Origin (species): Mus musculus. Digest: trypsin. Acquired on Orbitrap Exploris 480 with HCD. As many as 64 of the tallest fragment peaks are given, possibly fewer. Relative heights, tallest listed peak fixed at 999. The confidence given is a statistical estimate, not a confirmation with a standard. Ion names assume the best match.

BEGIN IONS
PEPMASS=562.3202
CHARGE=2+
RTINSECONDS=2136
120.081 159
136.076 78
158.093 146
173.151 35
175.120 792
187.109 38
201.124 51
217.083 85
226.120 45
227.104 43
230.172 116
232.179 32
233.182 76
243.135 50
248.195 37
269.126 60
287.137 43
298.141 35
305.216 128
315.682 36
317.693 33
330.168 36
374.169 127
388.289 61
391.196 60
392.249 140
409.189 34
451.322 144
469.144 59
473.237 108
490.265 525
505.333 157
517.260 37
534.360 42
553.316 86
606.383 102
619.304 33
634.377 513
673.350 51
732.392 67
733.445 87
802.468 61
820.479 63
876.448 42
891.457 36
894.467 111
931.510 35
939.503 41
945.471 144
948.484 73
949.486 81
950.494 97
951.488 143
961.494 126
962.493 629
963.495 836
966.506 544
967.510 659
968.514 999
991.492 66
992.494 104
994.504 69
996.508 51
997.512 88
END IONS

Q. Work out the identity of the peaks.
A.
175.120  y1 +R
391.196  y3 +SE
490.265  y4 +V
619.304  y5 +E
732.392  y6 +L
392.249  b1 +[TMTpro]-S
505.333  b2 +L
634.377  b3 +E
733.445  b4 +V
820.479  b5 +S
158.093  y1-NH3
287.137  y2-NH3
374.169  y3-NH3
473.237  y4-NH3
802.468  b5-H2O
931.510  b6-H2O
606.383  a3
553.316  precursor-H2O^2
305.216  whole tag

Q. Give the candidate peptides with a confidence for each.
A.
1. [TMTpro]-SLEVSER, probability 0.99

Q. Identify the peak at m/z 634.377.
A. Peak m/z 634.377 -> b3: the first 3 residues (SLE), charge 1+.

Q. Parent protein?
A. cAMP-dependent protein kinase type II-beta regulatory subunit (Prkar2b, P31324), residues 277 to 283.